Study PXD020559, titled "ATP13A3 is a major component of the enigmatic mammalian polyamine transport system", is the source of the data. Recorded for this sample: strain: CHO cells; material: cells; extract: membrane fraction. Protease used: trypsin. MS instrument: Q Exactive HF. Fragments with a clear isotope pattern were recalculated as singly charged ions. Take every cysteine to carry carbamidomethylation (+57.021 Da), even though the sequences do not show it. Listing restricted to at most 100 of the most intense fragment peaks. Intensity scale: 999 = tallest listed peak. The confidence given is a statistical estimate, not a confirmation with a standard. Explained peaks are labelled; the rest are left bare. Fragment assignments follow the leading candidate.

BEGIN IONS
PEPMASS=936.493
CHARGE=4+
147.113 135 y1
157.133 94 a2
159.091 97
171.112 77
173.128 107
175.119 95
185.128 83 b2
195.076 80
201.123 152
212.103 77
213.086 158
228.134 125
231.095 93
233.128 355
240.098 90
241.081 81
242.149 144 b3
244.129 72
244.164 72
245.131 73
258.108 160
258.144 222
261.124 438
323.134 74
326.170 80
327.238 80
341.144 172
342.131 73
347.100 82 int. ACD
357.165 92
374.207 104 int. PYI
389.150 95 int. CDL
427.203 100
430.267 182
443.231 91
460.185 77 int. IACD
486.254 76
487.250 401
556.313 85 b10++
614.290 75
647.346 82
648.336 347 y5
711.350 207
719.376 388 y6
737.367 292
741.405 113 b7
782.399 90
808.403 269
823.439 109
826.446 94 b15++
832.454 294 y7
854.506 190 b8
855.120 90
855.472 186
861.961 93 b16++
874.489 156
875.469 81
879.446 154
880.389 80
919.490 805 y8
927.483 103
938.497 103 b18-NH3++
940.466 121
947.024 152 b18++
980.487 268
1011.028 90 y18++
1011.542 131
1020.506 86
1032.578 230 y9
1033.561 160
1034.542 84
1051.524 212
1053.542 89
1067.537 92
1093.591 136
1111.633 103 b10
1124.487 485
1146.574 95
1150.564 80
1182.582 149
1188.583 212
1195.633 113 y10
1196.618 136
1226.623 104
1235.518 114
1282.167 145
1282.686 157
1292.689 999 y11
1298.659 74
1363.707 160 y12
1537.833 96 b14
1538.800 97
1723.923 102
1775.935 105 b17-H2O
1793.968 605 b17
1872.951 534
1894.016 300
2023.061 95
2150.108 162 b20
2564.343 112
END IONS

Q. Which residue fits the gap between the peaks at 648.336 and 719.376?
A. They sit 71.040 apart, and that matches alanine (A) (residue mass 71.037).

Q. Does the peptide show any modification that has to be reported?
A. No modification to report.

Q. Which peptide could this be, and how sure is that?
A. ALGIKEEIKEPESINAAVQETEAPYISIACDLIK
Match probability: 0.99
Also possible: none close

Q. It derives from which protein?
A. Reticulon (Rtn4, A0A9J7J7W4), residues 668 to 701; the same sequence is also encoded elsewhere (other genes: 2).

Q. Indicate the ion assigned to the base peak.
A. What appears at m/z 1292.689 is y11, namely the last 11 residues (PYISIACDLIK), charge 1+.